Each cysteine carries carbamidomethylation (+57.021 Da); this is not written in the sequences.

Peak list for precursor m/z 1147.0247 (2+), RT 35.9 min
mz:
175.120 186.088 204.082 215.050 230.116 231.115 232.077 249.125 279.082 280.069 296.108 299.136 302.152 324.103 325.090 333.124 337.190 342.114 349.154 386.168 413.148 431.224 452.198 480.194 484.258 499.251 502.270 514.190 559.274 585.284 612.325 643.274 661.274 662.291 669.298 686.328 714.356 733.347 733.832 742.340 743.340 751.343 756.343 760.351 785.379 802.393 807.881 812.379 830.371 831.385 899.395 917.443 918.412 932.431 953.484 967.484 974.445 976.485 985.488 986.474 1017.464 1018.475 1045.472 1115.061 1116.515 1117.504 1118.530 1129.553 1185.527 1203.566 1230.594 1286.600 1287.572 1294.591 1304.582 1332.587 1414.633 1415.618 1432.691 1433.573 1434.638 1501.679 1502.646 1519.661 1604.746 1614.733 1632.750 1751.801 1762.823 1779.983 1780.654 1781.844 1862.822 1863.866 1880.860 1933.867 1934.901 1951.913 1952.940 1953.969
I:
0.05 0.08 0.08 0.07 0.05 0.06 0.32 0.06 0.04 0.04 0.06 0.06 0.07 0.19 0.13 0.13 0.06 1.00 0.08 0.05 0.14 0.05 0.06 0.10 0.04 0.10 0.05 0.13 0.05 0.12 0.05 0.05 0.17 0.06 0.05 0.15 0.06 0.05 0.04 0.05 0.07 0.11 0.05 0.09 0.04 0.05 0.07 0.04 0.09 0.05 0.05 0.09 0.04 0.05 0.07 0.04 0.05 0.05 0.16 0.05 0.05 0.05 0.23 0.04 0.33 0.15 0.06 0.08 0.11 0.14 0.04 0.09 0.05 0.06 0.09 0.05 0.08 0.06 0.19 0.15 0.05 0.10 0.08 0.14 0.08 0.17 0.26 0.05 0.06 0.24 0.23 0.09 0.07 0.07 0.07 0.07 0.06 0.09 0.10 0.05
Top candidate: GQYVHTGSSGAASTQSLFTACY
Certainty: high, 99%
Modifications: only the fixed ones | Intensity explained: 59% | Cleavages seen: 15 of 21 | Protein match: Fructose-bisphosphate aldolase B (ALDOB, P05062) | Species: Homo sapiens | Observed mass: 2292.035 Da | Cleavage: one end was not made by the enzyme | Residues the ladder does not order: G1-Q2, V4-H5, S9-G10, S13-T14, Q15-S16, C21-Y22
Peak assignments: 342.114 = y2; 1116.515 = b12; 232.077 = internal-AC; 1632.750 = b17; 1045.472 = b11; 324.103 = y2-H2O; 1614.733 = b17-H2O; 661.274 = y5; 686.328 = b6; 1519.661 = b16; 413.148 = y3; 514.190 = y4; 333.124 = internal-TAC; 585.284 = b5; 751.343 = b16-H2O(2+); 1185.527 = b13-H2O; 1501.679 = b16-H2O; 480.194 = internal-FTAC; 1286.600 = b14-H2O; 760.351 = b16(2+); 1304.582 = b14; 1951.913 = b20; 830.371 = b8; 1414.633 = b15-H2O; 349.154 = b3; 1502.646 = b16-NH3; 204.082 = internal-AC-CO; 186.088 = b2; 743.340 = b7; 1863.866 = b19-NH3; 807.881 = b17-H2O(2+); 1933.867 = b20-H2O; 1880.860 = b19; 1415.618 = b15-NH3; 1934.901 = b20-NH3; 231.115 = internal-FT-H2O; 1762.823 = b18-NH3; 249.125 = internal-FT; 932.431 = b19-NH3(2+); 756.343 = y6-H2O; 669.298 = b6-NH3; 974.445 = b10; 230.116 = internal-TQ; 1287.572 = b14-NH3; 899.395 = b9-H2O; 812.379 = b8-H2O

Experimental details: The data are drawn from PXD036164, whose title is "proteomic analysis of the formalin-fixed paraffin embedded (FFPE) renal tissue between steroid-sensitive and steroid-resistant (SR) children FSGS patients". The sample was taken from Homo sapiens. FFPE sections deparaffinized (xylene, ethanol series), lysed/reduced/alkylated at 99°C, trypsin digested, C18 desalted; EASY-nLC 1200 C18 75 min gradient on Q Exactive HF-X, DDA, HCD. Sample details: material: kidney biopsy, formalin-fixed paraffin-embedded; clinical group: focal segmental glomerulosclerosis (children). The proteins had been digested by trypsin. Peptides were fragmented with HCD.